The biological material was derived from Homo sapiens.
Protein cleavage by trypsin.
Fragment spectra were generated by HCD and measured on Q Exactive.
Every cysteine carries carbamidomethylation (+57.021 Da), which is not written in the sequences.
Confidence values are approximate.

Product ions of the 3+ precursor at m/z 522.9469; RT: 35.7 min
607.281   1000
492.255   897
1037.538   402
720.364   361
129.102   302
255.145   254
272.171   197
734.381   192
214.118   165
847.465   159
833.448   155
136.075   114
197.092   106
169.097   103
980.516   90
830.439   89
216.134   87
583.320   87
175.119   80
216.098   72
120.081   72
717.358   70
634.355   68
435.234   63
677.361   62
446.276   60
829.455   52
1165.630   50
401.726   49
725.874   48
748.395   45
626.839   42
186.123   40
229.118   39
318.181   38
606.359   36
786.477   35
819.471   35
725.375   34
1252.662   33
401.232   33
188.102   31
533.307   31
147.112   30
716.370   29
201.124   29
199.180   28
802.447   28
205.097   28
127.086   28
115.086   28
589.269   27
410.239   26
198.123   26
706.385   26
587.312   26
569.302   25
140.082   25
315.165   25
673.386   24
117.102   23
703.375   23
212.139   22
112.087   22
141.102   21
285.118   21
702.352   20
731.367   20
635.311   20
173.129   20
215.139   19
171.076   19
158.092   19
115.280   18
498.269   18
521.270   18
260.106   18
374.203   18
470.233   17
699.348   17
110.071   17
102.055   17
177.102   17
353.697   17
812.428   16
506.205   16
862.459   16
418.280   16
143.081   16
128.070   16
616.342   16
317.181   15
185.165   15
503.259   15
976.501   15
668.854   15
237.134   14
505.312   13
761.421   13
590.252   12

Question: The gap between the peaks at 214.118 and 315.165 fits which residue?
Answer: Measured gap 101.047 versus residue mass 101.048: a match to threonine (T).

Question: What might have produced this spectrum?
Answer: VNTSKGFLIDGYPR (confident)

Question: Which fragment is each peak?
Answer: 607.281: y(5), 492.255: y(4), 1037.538: y(9), 720.364: y(6), 255.145: y(2)-17, 272.171: y(2), 734.381: b(7), 214.118: b(2), 847.465: b(8), 833.448: y(7), 136.075: immonium Y, 197.092: b(2)-17, 980.516: y(8), 830.439: b(8)-17, 216.134: internal-SK, 583.320: y(10)^2, 175.119: y(1), 216.098: internal-NT, 120.081: immonium F, 717.358: b(7)-17, 435.234: y(3), 677.361: y(12)^2, 446.276: internal-KGFL, 829.455: b(8)-18, 1165.630: y(10), 725.874: y(13)-17^2, 626.839: y(11)^2, 186.123: a(2), 229.118: internal-ID, 318.181: internal-GFL, 819.471: a(8), 725.375: y(13)-18^2, 1252.662: y(11), 188.102: internal-NT-28, 716.370: b(7)-18, 201.124: internal-ID-28, 205.097: internal-GF, 589.269: y(5)-18, 198.123: internal-SK-18, 706.385: a(7), 587.312: b(6), 569.302: b(6)-18, 315.165: b(3), 112.087: immonium R-17, 702.352: y(6)-18, 158.092: y(1)-17, 374.203: internal-TSKG, 177.102: internal-GF-28, 317.181: internal-TSK, 590.252: y(5)-17